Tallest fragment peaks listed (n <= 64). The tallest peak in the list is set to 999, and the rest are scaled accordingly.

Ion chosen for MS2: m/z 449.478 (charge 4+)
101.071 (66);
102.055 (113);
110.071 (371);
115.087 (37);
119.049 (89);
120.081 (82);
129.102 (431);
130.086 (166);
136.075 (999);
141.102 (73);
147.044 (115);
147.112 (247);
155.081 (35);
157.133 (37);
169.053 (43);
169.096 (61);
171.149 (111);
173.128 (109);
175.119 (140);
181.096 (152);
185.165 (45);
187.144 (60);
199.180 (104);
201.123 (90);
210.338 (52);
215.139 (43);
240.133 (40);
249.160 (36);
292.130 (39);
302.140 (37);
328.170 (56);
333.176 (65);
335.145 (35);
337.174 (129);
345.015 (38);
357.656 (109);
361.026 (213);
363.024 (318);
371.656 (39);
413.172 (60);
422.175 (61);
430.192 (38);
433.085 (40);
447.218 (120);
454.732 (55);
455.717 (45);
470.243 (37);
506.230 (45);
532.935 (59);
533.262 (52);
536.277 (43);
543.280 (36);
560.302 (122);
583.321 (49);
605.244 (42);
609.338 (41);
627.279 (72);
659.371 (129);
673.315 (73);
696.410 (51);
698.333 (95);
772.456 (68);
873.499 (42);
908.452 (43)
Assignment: YQGGHNAGHTLVINGEK
Reliability: 0.99
Molecular formula: C77H119N25O25
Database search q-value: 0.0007
Stretches of unproven order: Y1-Q2, G3-H9, G15-E16
Labelled peaks:
y1: 147.11
y3: 333.18
y4: 447.22
y5: 560.30
y6: 659.37
y7: 772.46
y8: 873.50
b2: 292.13
y1-H2O: 129.10
y1-NH3: 130.09
y4-NH3: 430.19
y5-NH3: 543.28
immonium Q: 101.07
immonium E: 102.06
immonium H: 110.07
immonium Y: 136.08

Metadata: Digestion protease: trypsin. Instrument = Q Exactive HF.